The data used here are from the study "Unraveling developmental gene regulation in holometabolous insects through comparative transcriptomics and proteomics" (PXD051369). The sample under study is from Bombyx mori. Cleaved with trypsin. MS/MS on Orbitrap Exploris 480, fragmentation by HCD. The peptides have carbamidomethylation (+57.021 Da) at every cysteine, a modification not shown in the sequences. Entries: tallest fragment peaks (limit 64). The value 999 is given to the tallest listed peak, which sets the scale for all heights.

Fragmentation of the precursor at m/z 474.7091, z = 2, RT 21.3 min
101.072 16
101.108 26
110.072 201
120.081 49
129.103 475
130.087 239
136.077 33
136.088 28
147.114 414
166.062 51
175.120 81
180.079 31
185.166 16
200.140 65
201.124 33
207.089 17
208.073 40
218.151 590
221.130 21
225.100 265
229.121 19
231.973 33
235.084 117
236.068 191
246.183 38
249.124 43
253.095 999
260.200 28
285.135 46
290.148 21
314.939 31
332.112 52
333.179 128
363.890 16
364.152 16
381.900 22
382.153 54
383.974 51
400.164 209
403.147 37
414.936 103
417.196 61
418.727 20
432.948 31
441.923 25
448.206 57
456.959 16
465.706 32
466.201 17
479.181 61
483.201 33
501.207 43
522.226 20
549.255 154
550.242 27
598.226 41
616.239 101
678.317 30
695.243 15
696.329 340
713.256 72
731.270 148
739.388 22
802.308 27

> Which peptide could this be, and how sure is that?
  DHFTDDAK 99%

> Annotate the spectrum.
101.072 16 none
101.108 26 K immonium
110.072 201 H immonium
120.081 49 F immonium
129.103 475 y1-H2O
130.087 239 y1-NH3
136.077 33 none
136.088 28 none
147.114 414 y1
166.062 51 none
175.120 81 none
180.079 31 none
185.166 16 none
200.140 65 y2-H2O
201.124 33 y2-NH3
207.089 17 none
208.073 40 none
218.151 590 y2
221.130 21 internal-FT-CO
225.100 265 a2
229.121 19 none
231.973 33 none
235.084 117 b2-H2O
236.068 191 none
246.183 38 none
249.124 43 internal-FT
253.095 999 b2
260.200 28 none
285.135 46 internal-HF
290.148 21 none
314.939 31 none
332.112 52 internal-TDD
333.179 128 y3
363.890 16 none
364.152 16 internal-FTD
381.900 22 none
382.153 54 b3-H2O
383.974 51 none
400.164 209 b3
403.147 37 internal-TDDA
414.936 103 none
417.196 61 y7++
418.727 20 none
432.948 31 none
441.923 25 none
448.206 57 y4
456.959 16 none
465.706 32 parent-H2O++
466.201 17 parent-NH3++
479.181 61 internal-FTDD
483.201 33 b4-H2O
501.207 43 b4
522.226 20 none
549.255 154 y5
550.242 27 none
598.226 41 b5-H2O
616.239 101 b5
678.317 30 y6-H2O
695.243 15 none
696.329 340 y6
713.256 72 b6-H2O
731.270 148 b6
739.388 22 none
802.308 27 b7